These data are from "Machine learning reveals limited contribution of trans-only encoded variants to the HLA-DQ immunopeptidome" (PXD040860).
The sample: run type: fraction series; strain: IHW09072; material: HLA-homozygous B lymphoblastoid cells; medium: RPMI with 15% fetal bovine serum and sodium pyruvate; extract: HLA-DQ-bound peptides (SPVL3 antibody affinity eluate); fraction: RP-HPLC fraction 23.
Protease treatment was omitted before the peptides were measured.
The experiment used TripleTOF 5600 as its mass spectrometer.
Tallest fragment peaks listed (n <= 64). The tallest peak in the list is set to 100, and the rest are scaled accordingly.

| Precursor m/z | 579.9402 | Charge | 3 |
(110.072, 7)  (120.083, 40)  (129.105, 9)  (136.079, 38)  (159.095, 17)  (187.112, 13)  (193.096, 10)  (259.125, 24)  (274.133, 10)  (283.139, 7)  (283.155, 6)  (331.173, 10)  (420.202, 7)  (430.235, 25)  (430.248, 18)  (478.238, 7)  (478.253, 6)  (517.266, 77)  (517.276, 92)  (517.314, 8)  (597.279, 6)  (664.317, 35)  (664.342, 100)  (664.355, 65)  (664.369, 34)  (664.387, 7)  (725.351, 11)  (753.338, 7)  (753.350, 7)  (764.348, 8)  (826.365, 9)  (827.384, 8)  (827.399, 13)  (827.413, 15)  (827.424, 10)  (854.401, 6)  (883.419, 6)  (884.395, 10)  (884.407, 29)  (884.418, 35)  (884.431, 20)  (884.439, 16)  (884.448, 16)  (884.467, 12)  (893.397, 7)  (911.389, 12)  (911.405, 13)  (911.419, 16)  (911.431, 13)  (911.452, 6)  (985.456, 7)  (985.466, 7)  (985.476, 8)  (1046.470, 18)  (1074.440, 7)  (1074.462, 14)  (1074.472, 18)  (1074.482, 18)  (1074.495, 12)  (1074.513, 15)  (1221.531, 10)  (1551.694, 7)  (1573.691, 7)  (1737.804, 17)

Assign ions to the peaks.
{"430.24": "y4", "517.28": "y5", "664.34": "y6", "827.40": "y7", "884.43": "y8", "985.48": "y9", "420.20": "b4", "753.35": "b6", "854.40": "b7", "911.42": "b8", "1074.48": "b9", "1221.53": "b10", "1551.69": "b13", "274.13": "b3-H2O", "893.40": "b8-H2O", "725.35": "a6", "883.42": "a8", "331.17": "internal-SSR", "110.07": "H immonium", "120.08": "F immonium"}

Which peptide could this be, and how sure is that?
GPHQFWTGYFSSRPA - 99%

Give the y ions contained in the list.
y4, y5, y6, y7, y8 and y9.

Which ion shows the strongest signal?
At m/z 664.342: y6, corresponding to the last 6 residues (FSSRPA), charge 1+.

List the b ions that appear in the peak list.
b4, b6, b7, b8, b9, b10 and b13.

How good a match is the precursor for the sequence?
Taking 579.9426 as the calculated m/z, the error equals -4.1 ppm.